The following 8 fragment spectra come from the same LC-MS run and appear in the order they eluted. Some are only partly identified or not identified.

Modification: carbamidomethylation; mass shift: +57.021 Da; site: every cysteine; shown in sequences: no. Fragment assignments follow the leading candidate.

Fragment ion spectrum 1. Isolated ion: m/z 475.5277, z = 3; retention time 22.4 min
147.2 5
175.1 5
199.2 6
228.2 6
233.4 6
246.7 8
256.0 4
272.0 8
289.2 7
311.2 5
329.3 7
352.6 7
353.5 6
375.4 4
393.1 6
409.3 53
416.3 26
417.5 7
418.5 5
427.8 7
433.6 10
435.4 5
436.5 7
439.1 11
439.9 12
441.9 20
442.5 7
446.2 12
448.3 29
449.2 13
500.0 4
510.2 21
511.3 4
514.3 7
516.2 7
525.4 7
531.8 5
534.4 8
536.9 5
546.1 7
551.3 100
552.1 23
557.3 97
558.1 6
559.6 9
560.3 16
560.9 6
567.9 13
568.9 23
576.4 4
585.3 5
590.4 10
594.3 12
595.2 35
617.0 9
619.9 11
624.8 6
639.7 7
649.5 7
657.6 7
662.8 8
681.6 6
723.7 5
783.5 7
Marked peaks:
ion	m/z
y1 +R	175.1
y3 +PH	409.3
y4 +T	510.2
y5(2+) +M(+15.99)	329.3
y7(2+) +SS	416.3
y8(2+) +W(+31.99)	525.4
y9(2+) +S	568.9
b2 +CQ	289.2
b4 +SW(+31.99)	594.3
b9(2+)	557.3
b10-H2O(2+)	617.0
y4+i	511.3
Candidates:
  CQSW(+31.99)SSM(+15.99)TPHR: 0.90

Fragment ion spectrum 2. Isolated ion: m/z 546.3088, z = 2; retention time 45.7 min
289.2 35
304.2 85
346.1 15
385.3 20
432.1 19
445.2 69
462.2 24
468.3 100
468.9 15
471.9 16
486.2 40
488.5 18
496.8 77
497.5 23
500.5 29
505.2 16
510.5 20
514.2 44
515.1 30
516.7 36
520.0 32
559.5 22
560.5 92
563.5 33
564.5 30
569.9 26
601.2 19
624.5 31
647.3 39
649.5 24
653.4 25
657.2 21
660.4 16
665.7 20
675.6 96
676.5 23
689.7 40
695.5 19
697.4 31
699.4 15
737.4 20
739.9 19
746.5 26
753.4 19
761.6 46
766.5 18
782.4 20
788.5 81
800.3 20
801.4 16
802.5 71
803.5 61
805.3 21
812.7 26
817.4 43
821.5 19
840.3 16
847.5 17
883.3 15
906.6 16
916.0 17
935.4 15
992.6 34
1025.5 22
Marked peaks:
ion	m/z
y4	445.2
y5 +D	560.5
y6 +D	675.6
y7 +I	788.5
y8 +F	935.4
y8(2+)	468.3
y9 +G	992.6
y9(2+)	496.8
b3 +VGF	304.2
b6 +IDD	647.3
b8 +AV	817.4
b5-H2O	514.2
y6+i	676.5
Candidates:
  VGFIDDAVKK: 0.99
Termini: one end was not made by the enzyme

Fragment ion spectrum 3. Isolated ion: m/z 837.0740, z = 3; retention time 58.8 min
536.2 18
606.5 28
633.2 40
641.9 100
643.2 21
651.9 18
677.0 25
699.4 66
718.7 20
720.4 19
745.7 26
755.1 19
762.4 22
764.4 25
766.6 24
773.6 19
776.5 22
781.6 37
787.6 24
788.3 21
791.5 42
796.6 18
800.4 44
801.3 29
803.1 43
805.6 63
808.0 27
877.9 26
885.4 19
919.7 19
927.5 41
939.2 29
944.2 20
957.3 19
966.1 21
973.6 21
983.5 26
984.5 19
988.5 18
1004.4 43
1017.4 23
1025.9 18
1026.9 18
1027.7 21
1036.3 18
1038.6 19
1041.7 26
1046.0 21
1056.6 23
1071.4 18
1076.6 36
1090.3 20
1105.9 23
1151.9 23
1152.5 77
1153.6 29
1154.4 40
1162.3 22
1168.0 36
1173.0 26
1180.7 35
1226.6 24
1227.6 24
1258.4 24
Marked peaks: -
Candidates: not identified

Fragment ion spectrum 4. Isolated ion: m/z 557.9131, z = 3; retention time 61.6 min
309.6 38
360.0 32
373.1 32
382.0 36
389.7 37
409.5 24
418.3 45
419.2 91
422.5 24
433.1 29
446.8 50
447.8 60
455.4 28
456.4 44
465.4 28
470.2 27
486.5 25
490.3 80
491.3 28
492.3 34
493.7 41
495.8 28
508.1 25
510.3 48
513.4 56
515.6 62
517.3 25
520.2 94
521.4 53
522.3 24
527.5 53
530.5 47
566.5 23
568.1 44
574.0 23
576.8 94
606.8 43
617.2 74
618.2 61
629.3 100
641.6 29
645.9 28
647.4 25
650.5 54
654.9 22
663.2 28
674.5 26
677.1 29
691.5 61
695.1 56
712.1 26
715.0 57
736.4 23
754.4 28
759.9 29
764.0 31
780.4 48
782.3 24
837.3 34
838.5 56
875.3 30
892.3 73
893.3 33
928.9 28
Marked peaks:
ion	m/z
y4	433.1
y5 +G	490.3
y6 +Q	618.2
y7(2+) +C	389.7
y8(2+) +G	418.3
y9 +G	892.3
y9(2+)	446.8
y11(2+) +PY	576.8
y12(2+) +F	650.5
b3 +CVL	373.1
b4 +F	520.2
b5 +P	617.2
b6 +Y	780.4
b7 +G	837.3
b7(2+)	419.2
b8(2+) +G	447.8
y9-NH3	875.3
b14-H2O(2+)	754.4
y5+i	491.3
y9+i	893.3
Candidates:
  CVLFPYGGCQGN(+0.98)GNK: 0.75
  CVLFPYGGCQGNGN(+0.98)K: 0.25
Positional isomers that this scan does not fully resolve.

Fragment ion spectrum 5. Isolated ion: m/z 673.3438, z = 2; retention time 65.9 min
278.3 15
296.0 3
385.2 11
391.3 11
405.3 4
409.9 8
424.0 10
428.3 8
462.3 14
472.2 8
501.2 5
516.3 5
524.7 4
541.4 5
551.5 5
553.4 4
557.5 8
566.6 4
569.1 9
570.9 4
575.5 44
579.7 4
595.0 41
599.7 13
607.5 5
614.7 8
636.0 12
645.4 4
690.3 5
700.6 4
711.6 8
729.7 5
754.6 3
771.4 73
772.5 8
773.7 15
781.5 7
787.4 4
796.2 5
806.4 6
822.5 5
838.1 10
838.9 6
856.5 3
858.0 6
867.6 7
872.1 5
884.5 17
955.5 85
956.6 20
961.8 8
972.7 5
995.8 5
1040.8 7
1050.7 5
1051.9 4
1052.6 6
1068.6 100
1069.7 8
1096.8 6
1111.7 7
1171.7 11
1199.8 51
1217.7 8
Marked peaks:
ion	m/z
y2 +MK	278.3
y3 +L	391.3
y4 +A	462.3
y5 +I	575.5
y7(2+) +RD	424.0
y10(2+) +NLD	595.0
b3 +(+27.99)-ENL	385.2
b6 +DRD	771.4
b7 +I	884.5
b8 +A	955.5
b9 +L	1068.6
b10 +M	1199.8
y5-H2O	557.5
b9-H2O	1050.7
a4	472.2
a7	856.5
y10-NH3 or a10	1171.7
b6+i	772.5
b8+i	956.6
b9-H2O+i	1051.9
b9+i	1069.7
Candidates:
  (+27.99)-ENLDRDIALMK: 0.90

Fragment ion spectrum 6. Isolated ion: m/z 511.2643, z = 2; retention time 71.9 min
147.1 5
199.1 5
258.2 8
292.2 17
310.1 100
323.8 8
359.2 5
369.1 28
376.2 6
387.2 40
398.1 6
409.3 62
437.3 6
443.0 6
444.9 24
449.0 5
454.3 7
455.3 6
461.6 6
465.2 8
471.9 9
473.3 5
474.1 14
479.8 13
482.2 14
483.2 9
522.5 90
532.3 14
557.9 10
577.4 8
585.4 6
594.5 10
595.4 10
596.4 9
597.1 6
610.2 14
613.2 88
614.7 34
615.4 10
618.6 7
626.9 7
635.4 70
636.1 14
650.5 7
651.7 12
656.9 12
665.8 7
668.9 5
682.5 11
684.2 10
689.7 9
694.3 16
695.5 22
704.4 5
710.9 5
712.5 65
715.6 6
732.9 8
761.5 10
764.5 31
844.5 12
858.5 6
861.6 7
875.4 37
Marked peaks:
ion	m/z
y1 +K	147.1
y2 +Y	310.1
y3 +V	409.3
y4 +L	522.5
y5 +L	635.4
y6 +E	764.5
b2 +(+27.99)-DN	258.2
b3 +E	387.2
b5 +LL	613.2
b6 +V	712.5
b7 +Y	875.4
y2-H2O	292.2
y7-NH3	861.6
b3-H2O	369.1
b4-H2O	482.2
b6-H2O	694.3
b6-NH3	695.5
b7-NH3	858.5
a3	359.2
a5	585.4
Candidates:
  (+27.99)-DNELLVYK: 0.85
  another sequence or form: 0.15

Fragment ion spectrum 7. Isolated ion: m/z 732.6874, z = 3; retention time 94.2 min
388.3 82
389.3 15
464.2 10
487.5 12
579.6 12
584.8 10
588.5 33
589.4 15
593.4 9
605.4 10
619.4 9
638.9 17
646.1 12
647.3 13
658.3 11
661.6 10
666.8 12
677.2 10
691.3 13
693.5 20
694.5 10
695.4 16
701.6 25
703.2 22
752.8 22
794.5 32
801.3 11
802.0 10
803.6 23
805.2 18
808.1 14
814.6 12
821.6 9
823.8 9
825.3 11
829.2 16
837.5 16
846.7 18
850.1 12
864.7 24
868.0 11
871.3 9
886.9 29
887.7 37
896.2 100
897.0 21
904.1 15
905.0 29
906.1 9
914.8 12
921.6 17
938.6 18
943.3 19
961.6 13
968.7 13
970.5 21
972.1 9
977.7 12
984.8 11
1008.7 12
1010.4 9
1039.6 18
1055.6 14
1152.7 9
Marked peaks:
ion	m/z
y4	388.3
y5 +V	487.5
y6 +T	588.5
y8 +EF	864.7
y13(2+)	695.4
y15(2+) +GG	752.8
y18(2+) +GET	896.2
y19(2+) +Y	977.7
b6	693.5
b9 +GGN	921.6
b13(2+)	666.8
b15(2+) +EF	805.2
b17(2+) +TV	905.0
y4+i	389.3
y6+i	589.4
b6+i	694.5
Candidates:
  (+27.99)-ITYGETGGNSPVQEFTVPGSK: 0.80
  another sequence or form: 0.20

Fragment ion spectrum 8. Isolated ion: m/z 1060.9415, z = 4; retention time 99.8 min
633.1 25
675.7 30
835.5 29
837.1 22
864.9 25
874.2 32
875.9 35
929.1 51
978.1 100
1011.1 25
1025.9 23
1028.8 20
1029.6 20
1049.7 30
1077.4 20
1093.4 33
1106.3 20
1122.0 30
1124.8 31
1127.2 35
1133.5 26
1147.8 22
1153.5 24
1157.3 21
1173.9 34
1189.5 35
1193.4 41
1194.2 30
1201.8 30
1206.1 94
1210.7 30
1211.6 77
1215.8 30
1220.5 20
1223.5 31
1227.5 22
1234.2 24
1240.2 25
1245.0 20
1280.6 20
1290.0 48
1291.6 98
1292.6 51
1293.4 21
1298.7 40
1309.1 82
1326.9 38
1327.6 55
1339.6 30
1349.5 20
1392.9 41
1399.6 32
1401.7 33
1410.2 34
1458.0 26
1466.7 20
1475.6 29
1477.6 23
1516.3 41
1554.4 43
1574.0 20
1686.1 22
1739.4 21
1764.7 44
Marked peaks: -
Candidates: not identified

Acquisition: The sample is from Homo sapiens. Conditions of this sample: material: blood plasma, immunodepleted of 14 abundant proteins. Enzyme used for proteolysis: trypsin. MS2 spectra: CID, acquired on LTQ Orbitrap Elite. Expect fragment mass errors of up to 0.5 m/z.